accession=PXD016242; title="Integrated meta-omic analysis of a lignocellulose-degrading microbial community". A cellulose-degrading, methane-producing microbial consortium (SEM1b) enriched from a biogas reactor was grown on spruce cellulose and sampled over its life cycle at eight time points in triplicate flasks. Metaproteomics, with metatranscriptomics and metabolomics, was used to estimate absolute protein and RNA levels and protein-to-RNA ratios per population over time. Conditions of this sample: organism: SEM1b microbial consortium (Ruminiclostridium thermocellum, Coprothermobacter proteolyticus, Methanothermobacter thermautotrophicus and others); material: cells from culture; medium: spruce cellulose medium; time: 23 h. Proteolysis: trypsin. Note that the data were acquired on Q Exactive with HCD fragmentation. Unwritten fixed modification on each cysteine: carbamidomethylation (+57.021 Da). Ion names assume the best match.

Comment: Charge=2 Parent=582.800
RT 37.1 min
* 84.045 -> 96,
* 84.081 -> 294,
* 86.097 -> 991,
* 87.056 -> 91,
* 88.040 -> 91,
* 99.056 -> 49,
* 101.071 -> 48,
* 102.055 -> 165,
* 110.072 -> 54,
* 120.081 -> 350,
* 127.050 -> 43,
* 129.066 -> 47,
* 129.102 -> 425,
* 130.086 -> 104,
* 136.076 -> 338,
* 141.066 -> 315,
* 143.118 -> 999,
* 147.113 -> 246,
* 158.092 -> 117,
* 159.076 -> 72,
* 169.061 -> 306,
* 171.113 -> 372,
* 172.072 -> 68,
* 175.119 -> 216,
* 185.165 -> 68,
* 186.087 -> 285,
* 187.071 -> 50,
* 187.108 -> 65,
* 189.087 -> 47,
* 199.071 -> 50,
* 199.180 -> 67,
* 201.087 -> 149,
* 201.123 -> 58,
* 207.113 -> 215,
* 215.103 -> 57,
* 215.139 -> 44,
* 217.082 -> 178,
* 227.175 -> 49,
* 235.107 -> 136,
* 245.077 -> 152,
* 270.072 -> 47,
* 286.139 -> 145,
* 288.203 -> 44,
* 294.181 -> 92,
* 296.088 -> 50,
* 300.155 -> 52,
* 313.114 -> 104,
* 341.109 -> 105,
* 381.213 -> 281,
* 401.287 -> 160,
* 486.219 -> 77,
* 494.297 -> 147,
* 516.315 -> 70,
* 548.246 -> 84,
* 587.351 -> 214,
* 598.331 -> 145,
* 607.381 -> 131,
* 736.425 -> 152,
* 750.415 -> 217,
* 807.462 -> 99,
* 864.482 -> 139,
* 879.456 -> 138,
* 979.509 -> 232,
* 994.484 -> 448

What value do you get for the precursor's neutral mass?
1163.585 Da, where the mass equals 2 times (m/z − 1.00728).

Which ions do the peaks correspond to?
175.119 is y1 +R, 288.203 is y2 +L, 401.287 is y3 +L, 516.315 is y4 +D, 587.351 is y5 +A, 294.181 is y5++, 750.415 is y6 +Y, 879.456 is y7 +E, 994.484 is y8 +D, 171.113 is b2 +AV, 286.139 is b3 +D, 158.092 is y1-NH3, 143.118 is a2, 159.076 is internal-AD-CO, 187.071 is internal-AD, 187.108 is internal-VD-CO, 199.180 is internal-LL-CO, 207.113 is internal-YA-CO, 215.103 is internal-VD, 217.082 is internal-DE-CO, 227.175 is internal-LL, 235.107 is internal-YA, 245.077 is internal-DE, 300.155 is internal-ADL, 84.045 is immonium E-H2O, 86.097 is immonium L/I, 88.040 is immonium D, 102.055 is immonium E, 136.076 is immonium Y

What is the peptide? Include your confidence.
  AVDEYADLLR: 99%

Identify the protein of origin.
Glutamine synthetase catalytic region (Cthe_0863, A3DDR8, Acetivibrio thermocellus), residues 363 to 372; number of other genes with the same peptide: 1.

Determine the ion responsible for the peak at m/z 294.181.
m/z 294.181 = y5++; the last 5 residues (ADLLR), charge 2+.

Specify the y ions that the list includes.
y1, y2, y3, y4, y5, y6, y7 and y8.